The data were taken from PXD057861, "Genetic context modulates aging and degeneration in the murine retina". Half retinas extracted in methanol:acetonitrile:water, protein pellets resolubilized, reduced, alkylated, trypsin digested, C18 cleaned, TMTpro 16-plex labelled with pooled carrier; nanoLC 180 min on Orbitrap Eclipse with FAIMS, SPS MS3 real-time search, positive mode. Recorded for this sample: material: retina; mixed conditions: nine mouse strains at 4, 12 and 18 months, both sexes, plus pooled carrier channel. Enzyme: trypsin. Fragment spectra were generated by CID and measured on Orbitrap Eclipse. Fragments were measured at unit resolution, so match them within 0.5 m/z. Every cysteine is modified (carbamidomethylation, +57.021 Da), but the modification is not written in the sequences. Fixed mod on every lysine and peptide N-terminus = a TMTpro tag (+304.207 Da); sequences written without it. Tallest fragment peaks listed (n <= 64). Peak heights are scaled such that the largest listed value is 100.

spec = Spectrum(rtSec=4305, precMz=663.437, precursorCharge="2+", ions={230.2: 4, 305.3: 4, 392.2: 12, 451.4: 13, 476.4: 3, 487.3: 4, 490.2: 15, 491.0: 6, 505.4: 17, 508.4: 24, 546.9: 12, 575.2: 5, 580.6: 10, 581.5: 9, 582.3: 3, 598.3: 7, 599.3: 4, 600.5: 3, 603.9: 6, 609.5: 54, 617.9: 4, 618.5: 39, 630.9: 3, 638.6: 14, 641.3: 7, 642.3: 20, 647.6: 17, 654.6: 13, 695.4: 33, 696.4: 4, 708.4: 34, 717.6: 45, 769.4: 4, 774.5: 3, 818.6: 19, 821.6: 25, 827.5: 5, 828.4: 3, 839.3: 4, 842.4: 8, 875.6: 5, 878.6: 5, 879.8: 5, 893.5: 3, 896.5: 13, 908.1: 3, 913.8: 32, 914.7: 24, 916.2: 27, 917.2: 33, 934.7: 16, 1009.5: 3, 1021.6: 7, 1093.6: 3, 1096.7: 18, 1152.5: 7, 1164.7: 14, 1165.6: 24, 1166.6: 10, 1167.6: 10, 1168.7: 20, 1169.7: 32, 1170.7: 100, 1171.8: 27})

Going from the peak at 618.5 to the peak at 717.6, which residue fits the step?
The residue matching the gap of 99.1 is valine (V), residue mass 99.1.

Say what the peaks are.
[(392.2, "b1"), (451.4, "y1"), (487.3, "b2-H2O"), (505.4, "b2"), (508.4, "y2"), (609.5, "y3"), (618.5, "b3"), (654.6, "precursor-H2O(2+)"), (708.4, "y4"), (717.6, "b4"), (818.6, "b5"), (821.6, "y5"), (875.6, "b6"), (934.7, "y6")]

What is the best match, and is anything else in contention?
SLLVTGK - very strong

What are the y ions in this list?
y1, y2, y3, y4, y5 and y6.

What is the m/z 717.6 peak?
What appears at m/z 717.6 is b4, namely the first 4 residues (SLLV), charge 1+.

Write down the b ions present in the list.
b1, b2, b3, b4, b5 and b6.

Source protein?
Rod cGMP-specific 3',5'-cyclic phosphodiesterase subunit alpha (Pde6a, P27664), residues 573 to 579; number of other genes with the same peptide: 1.